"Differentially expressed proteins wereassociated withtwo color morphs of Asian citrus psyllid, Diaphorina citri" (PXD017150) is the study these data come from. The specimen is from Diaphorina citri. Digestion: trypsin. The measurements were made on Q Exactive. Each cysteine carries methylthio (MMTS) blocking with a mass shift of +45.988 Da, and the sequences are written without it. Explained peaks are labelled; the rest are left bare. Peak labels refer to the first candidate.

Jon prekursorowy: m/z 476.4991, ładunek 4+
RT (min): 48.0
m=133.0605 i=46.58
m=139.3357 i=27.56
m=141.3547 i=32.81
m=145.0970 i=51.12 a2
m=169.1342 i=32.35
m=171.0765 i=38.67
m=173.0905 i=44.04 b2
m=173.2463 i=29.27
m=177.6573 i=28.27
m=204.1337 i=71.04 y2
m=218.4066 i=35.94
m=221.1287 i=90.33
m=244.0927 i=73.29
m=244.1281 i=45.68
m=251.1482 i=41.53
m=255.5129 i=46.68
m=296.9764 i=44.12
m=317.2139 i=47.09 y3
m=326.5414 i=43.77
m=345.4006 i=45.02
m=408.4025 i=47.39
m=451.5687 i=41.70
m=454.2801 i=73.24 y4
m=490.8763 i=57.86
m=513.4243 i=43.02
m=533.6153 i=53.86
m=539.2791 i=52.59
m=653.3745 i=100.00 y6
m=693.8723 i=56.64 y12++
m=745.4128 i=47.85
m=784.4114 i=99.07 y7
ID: ATDQTFVDKLMAQHLGK
Estimated confidence: 0.90
Next best: none
Elemental formula: C83H135N23O26S
Monoisotopic mass: 1901.9669 Da
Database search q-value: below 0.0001